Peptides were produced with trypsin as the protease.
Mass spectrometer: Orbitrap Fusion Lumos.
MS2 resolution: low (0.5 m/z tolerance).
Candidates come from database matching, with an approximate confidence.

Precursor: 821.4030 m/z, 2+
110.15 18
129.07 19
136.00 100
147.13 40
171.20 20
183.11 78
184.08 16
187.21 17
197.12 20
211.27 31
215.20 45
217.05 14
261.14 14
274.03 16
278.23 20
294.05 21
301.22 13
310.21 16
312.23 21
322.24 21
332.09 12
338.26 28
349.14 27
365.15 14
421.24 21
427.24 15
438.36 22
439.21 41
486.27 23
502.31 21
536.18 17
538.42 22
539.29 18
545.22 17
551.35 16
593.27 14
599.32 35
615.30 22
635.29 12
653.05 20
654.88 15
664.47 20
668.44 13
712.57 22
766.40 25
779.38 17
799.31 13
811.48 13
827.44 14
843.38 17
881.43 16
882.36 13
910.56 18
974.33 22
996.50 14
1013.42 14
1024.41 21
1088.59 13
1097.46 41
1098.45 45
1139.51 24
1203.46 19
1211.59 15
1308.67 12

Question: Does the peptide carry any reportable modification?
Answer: Yes, cyclisation to pyroglutamate on the N-terminus and oxidation on M7.

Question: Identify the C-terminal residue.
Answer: Lysine, symbol K.

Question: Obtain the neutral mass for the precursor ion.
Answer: The m/z less the proton mass (1.00728), all multiplied by 2, is 1640.791 Da.

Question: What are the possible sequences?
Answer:
1. (pyro)-QILTDNM(ox)DILHAMK, 0.98

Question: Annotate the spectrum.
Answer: {"y1": 147.13, "y2": 278.23, "y3": 349.14, "y4": 486.27, "y5": 599.32, "y6": 712.57, "y7": 827.44, "y8": 974.33, "y9": 1088.59, "y10": 1203.46, "y11++": 653.05, "b3": 338.26, "b4": 439.21, "b6": 668.44, "y1-H2O": 129.07, "y2-NH3": 261.14, "y3-NH3": 332.09, "b4-H2O": 421.24, "b5-H2O": 536.18, "b10-NH3": 1139.51, "a2": 197.12, "a3": 310.21, "Imm-H": 110.15}

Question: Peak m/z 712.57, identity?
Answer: The annotation at m/z 712.57 is y6, which stands for the last 6 residues (ILHAMK), charge 1+.

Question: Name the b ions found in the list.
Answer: b3, b4 and b6.